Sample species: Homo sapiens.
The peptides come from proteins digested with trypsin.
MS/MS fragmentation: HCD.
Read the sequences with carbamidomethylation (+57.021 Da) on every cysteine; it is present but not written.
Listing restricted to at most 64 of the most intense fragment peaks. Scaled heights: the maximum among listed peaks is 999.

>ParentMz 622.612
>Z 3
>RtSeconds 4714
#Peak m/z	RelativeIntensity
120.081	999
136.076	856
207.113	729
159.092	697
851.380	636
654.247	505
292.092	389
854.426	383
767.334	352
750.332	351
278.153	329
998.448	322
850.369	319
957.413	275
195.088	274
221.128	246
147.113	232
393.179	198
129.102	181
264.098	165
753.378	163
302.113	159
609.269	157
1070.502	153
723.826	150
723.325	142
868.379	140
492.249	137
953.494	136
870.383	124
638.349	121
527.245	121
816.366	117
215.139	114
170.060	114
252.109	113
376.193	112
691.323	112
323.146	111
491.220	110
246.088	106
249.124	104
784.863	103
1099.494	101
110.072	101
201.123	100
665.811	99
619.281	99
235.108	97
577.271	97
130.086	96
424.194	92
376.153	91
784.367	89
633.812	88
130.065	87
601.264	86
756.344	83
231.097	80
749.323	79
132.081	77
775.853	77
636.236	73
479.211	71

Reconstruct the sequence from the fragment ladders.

The precursor's neutral mass is 1864.814 Da, given m/z 622.612 and charge 3+.

Start at 19.018 (water plus a proton) and follow the y series from the C-terminus:
y1 147.113: +128.095 = K
y2 278.153: +131.040 = M
y3 393.179: +115.026 = D
y4 492.249: +99.070 = V
y6 750.332: +258.083 = possibly E + E
y7 851.380: +101.048 = T
y8 998.448: +147.068 = F
y9 1099.494: +101.046 = T
Intact peptide (MH+) less the final y ion: 766.33 = an unassigned stretch

From the N-terminus, the b series, with one proton (1.007) as its origin:
b2 195.088: +194.081 = maybe G + H; order not shown
b3 252.109: +57.021 = G
b4 323.146: +71.037 = A
b5 424.194: +101.048 = T
b7 654.247: +230.053 = possibly D + D
b8 767.334: +113.087 = L/I
b9 868.379: +101.045 = T

Result: [194.081]GAT[230.053]LTFT[258.083]VDMK, incomplete where a mass is shown. Mass does not tell L from I, so L stands for either.

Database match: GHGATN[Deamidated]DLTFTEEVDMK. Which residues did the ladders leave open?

- GH: calculated 194.080, observed 194.081
- N[Deamidated]D: calculated 230.054, observed 230.053
- EE: calculated 258.085, observed 258.083
The peptide's calculated mass is 1864.815 Da.

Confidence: 0.99
Fragment assignments: 147.113 (y1+); 278.153 (y2+); 393.179 (y3+); 492.249 (y4+); 750.332 (y6+); 851.380 (y7+); 998.448 (y8+); 1099.494 (y9+); 195.088 (b2+); 252.109 (b3+); 323.146 (b4+); 424.194 (b5+); 654.247 (b7+); 767.334 (b8+); 868.379 (b9+); 129.102 (y1-H2O+); 130.086 (y1-NH3+); 376.153 (y3-NH3+); 636.236 (b7-H2O+); 749.323 (b8-H2O+); 850.369 (b9-H2O+); 215.139 (int(LT)); 221.128 (int(TF-CO)); 231.097 (int(TE)); 249.124 (int(TF)); 479.211 (int(TFTE)); 110.072 (immonium H); 120.081 (immonium F)